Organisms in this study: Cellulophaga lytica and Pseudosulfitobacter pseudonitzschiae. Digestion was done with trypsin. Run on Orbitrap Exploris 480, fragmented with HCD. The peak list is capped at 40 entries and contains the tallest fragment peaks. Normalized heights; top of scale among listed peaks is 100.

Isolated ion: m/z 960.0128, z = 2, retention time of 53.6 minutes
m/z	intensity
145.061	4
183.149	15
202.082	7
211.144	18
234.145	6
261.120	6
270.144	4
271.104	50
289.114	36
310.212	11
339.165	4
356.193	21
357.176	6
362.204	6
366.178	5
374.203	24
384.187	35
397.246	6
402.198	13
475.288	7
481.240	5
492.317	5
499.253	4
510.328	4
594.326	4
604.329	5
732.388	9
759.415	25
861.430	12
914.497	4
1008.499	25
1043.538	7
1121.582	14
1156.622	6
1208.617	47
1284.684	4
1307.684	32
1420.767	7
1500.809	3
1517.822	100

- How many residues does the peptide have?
  The peptide is 18 residues long.

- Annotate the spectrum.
  234.145 → y2
362.204 → y3
475.288 → y4
604.329 → y5
732.388 → y6
861.430 → y7
1008.499 → y8
1121.582 → y9
1208.617 → y10
1307.684 → y11
1420.767 → y12
1517.822 → y13
759.415 → y13(2+)
145.061 → b2
202.082 → b3
289.114 → b4
402.198 → b5
499.253 → b6
271.104 → b4-H2O
384.187 → b5-H2O
481.240 → b6-H2O
594.326 → b7-H2O
261.120 → a4
374.203 → a5
183.149 → internal-IP-CO
211.144 → internal-IP
310.212 → internal-PIV
397.246 → internal-PIVS
510.328 → internal-PIVSL

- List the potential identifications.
  SGGSIPIVSLFEQELQSK (0.99)

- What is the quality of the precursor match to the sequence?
  Theoretical m/z 960.0097; mass error +3.3 ppm.

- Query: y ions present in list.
  y2, y3, y4, y5, y6, y7, y8, y9, y10, y11, y12 and y13.